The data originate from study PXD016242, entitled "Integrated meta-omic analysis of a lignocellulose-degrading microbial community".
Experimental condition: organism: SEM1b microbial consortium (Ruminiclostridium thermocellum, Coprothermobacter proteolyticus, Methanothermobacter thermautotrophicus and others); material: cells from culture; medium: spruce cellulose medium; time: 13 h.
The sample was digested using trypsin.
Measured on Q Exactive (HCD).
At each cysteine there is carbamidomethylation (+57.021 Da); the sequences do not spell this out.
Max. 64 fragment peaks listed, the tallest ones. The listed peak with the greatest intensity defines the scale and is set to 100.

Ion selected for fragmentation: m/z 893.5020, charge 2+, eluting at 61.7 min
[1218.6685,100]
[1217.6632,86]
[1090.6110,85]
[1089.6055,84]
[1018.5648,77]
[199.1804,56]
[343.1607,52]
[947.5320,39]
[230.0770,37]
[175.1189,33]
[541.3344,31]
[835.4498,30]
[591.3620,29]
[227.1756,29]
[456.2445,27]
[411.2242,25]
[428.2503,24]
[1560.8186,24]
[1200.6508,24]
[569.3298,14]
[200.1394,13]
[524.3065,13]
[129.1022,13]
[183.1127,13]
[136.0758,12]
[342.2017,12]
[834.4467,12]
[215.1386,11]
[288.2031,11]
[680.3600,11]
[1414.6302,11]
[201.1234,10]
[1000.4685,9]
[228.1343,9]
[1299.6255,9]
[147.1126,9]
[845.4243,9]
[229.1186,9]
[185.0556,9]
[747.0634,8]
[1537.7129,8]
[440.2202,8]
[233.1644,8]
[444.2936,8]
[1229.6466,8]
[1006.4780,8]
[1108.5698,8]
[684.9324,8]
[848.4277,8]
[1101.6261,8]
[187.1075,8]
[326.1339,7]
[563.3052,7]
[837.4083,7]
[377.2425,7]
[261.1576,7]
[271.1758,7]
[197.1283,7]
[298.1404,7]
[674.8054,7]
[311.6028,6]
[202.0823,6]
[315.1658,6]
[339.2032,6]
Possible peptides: {"LLDNIQAALNEFGVLR": "99%"}
PTMs: none
Formula: C80H132N22O24
Theoretical neutral mass: 1784.9785 Da
Bonds covered: 12 of 15
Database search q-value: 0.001
Protein: Methyl-accepting chemotaxis sensory transducer (Cthe_1498, A3DFJ7)
Residues: 123-138
Species: Acetivibrio thermocellus
Measured neutral mass: 1784.989 Da
Order not fixed by the main ion series: N10-E11, G13-V14
Ion assignments:
1218.6685 → y11 13C
1217.6632 → y11
1090.6110 → y10 13C
1089.6055 → y10
1018.5648 → y9
199.1804 → a2
343.1607 → internal-LDN
947.5320 → y8
230.0770 → internal-DN
175.1189 → y1
541.3344 → a5
591.3620 → y5
227.1756 → b2
456.2445 → b4
428.2503 → a4
569.3298 → b5
200.1394 → internal-NI-CO
342.2017 → b3
834.4467 → y7
288.2031 → y2
680.3600 → b6-NH3
201.1234 → internal-LD-CO
228.1343 → internal-NI
229.1186 → internal-LD
444.2936 → y4
271.1758 → y2-NH3
202.0823 → internal-DN-CO